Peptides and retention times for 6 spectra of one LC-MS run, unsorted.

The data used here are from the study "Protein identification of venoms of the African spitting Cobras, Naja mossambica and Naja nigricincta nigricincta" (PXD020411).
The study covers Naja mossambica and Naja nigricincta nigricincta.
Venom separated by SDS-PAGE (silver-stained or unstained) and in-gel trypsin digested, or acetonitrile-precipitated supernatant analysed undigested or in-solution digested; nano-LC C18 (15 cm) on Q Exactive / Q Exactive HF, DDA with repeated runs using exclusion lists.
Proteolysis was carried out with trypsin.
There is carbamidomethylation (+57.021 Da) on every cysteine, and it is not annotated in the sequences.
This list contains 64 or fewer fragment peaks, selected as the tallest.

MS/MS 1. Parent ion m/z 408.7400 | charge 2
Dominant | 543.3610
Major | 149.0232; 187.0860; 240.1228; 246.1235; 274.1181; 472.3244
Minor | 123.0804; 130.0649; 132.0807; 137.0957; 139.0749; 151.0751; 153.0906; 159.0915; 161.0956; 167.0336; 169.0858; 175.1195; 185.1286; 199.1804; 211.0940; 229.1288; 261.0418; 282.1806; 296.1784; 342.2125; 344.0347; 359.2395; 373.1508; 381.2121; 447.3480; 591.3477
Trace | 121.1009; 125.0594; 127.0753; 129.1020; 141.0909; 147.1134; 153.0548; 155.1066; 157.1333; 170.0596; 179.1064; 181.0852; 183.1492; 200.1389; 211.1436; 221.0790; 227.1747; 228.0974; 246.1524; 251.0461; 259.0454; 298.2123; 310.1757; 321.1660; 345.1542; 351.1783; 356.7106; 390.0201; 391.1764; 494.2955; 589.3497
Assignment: SWAILAR
Estimated probability: 95%
Identified fragments: 159.0915 imm W, 175.1195 y1, 229.1288 y2-NH3, 246.1235 a2, 246.1524 y2, 274.1181 b2, 298.2123 int(AIL), 342.2125 y3-NH3, 345.1542 b3, 356.7106 y6-NH3++, 359.2395 y3, 472.3244 y4, 543.3610 y5
Retention time: 46.6 min

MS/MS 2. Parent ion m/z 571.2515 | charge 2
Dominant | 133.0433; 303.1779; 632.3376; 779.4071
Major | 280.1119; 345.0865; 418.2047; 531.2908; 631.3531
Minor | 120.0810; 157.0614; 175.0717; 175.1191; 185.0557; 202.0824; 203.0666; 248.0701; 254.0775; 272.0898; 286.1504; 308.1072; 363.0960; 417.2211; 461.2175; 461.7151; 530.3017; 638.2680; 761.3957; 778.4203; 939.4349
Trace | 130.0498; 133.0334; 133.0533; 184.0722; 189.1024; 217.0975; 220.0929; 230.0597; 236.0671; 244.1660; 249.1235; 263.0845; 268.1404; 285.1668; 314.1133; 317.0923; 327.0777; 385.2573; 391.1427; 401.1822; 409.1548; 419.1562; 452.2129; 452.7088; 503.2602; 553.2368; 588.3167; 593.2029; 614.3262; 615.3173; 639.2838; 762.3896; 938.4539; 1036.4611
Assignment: DSCFTLN[+0.9840]QR
Estimated probability: 99%
Identified fragments: 120.0810 imm F, 133.0433 imm C(cam), 175.0717 a2, 175.1191 y1, 185.0557 b2-H2O, 203.0666 b2, 230.0597 int(SC-H2O), 248.0701 int(SC), 249.1235 int(FT), 280.1119 int(CF-CO), 285.1668 y2-H2O, 286.1504 y2-NH3, 303.1779 y2, 308.1072 int(CF), 345.0865 b3-H2O, 363.0960 b3, 391.1427 int(CFT-H2O), 401.1822 y3-NH3, 409.1548 int(CFT), 418.2047 y3, 461.2175 y7-H2O++, 531.2908 y4, 593.2029 b5-H2O, 614.3262 y5-H2O, 632.3376 y5, 761.3957 y6-H2O, 779.4071 y6, 939.4349 y7
Retention time: 33.0 min

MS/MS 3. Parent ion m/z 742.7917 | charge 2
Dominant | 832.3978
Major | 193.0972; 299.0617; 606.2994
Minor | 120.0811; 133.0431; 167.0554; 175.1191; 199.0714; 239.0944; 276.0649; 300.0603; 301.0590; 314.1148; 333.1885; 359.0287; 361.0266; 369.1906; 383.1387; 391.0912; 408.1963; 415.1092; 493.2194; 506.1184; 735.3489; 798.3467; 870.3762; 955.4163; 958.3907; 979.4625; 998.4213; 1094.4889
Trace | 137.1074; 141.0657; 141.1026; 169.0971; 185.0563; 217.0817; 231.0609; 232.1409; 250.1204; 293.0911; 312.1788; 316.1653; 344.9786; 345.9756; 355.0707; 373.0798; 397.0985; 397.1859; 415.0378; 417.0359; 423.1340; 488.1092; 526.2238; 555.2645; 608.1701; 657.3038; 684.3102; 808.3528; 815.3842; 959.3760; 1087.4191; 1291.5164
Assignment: N[+0.9840]DCDFPELCTGR
Estimated probability: 99%
Identified fragments: 120.0811 imm F, 133.0431 imm C(cam), 175.1191 y1, 231.0609 b2, 232.1409 y2, 276.0649 int(DC), 316.1653 y3-NH3, 333.1885 y3, 373.0798 b3-H2O, 391.0912 b3, 423.1340 int(CDF), 488.1092 b4-H2O, 493.2194 y4, 506.1184 b4, 606.2994 y5, 735.3489 y6, 832.3978 y7, 979.4625 y8, 1094.4889 y9
Retention time: 45.8 min

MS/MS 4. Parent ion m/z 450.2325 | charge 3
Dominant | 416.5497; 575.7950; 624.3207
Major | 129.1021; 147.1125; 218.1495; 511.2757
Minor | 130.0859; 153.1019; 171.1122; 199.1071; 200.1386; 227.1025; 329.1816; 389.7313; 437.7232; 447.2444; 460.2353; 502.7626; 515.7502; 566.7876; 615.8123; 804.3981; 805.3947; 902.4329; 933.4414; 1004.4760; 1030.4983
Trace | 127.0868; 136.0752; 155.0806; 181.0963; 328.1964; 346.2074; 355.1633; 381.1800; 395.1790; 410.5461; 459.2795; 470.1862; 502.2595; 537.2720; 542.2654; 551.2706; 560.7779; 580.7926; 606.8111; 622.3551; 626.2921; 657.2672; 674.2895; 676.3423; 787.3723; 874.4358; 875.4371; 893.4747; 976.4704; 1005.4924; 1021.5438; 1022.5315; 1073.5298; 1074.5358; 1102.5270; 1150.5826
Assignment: TPEQDRYLQAK
Estimated probability: 99%
Identified fragments: 129.1021 y1-H2O, 130.0859 y1-NH3, 136.0752 imm Y, 147.1125 y1, 171.1122 a2, 181.0963 b2-H2O, 199.1071 b2, 200.1386 y2-H2O, 218.1495 y2, 227.1025 int(PE), 328.1964 y3-H2O, 329.1816 y3-NH3, 346.2074 y3, 355.1633 b6-H2O++, 389.7313 y6++, 416.5497 y10+++, 447.2444 y7++, 470.1862 int(PEQD), 502.7626 y8-NH3++, 511.2757 y8++, 566.7876 y9-H2O++, 575.7950 y9++, 615.8123 y10-NH3++, 622.3551 y5, 624.3207 y10++, 626.2921 int(PEQDR), 893.4747 y7, 1021.5438 y8, 1150.5826 y9
Retention time: 20.9 min

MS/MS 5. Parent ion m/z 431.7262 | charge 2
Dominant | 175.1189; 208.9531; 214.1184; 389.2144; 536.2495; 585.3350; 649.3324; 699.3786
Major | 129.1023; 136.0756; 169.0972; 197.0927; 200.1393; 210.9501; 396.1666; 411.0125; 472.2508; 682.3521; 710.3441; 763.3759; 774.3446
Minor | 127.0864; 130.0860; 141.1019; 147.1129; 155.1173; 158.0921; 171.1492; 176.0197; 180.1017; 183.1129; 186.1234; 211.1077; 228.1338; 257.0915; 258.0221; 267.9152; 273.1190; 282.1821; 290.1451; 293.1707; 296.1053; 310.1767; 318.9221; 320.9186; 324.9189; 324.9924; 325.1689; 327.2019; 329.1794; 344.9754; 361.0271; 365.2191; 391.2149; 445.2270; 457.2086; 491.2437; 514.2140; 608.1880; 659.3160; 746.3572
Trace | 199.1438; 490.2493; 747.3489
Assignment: VNLM[+15.9949]VDR
Estimated probability: 99%
Identified fragments: 158.0921 y1-NH3, 175.1189 y1, 186.1234 a2, 197.0927 b2-NH3, 214.1184 b2, 273.1190 y2-NH3, 290.1451 y2, 293.1707 y5-CH4SO++, 310.1767 b3-NH3, 325.1689 y5++, 327.2019 b3, 389.2144 y3, 457.2086 b4-NH3, 472.2508 y4-CH4SO, 536.2495 y4, 585.3350 y5-CH4SO, 649.3324 y5, 699.3786 y6-CH4SO, 763.3759 y6
Retention time: 24.2 min

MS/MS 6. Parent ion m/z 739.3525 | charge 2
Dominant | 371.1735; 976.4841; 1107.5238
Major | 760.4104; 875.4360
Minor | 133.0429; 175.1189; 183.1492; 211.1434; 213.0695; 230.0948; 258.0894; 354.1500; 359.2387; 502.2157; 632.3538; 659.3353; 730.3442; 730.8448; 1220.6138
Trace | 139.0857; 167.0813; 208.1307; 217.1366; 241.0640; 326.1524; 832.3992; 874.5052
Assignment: CPIMTN[+0.9840]QCIALR
Estimated probability: 98%
Identified fragments: 133.0429 a1, 175.1189 y1, 183.1492 int(PI-CO), 211.1434 int(PI), 230.0948 a2, 258.0894 b2, 359.2387 y3, 371.1735 b3, 502.2157 b4, 632.3538 y5, 659.3353 y11++, 730.3442 prec-H2O++, 730.8448 prec-H2O++ iso1, 760.4104 y6, 875.4360 y7, 976.4841 y8, 1107.5238 y9, 1220.6138 y10
Retention time: 43.2 min